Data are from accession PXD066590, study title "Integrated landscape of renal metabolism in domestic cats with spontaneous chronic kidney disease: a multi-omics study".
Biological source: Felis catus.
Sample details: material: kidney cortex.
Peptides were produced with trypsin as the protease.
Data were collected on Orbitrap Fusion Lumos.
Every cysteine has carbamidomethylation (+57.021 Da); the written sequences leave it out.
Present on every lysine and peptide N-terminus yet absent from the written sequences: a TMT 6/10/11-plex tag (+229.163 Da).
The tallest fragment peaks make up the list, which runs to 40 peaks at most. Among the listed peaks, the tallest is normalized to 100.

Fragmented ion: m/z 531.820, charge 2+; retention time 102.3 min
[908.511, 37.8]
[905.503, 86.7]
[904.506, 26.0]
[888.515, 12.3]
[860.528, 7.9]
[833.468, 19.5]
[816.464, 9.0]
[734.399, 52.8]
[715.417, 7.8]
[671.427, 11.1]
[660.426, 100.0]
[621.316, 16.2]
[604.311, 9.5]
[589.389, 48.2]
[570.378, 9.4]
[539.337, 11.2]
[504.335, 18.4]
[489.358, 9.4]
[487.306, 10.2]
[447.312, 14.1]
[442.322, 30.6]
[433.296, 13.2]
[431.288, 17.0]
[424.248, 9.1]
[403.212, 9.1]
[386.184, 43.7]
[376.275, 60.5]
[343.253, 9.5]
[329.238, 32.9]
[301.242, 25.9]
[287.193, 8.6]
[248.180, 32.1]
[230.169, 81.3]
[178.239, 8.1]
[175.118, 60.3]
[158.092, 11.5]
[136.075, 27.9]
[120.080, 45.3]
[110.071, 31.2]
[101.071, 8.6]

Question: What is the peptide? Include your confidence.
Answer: VLFAPMR (99%)

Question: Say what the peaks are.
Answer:
- 660.426: b4+
- 230.169: cleaved tag
- 175.118: y1+
- 734.399: y6+
- 589.389: b3+
- 120.080: imm F
- 386.184: y3-NH3+
- 329.238: b1+
- 442.322: b2+
- 301.242: a1+
- 621.316: y5+
- 888.515: b6+
- 158.092: y1-NH3+
- 403.212: y3+
- 860.528: a6+

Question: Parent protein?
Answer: Major vault protein (MVP, A0ABI7ZBV4), residues 43 to 49; the same sequence is also encoded elsewhere (other genes: 1).

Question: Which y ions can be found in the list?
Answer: y1, y3, y5 and y6.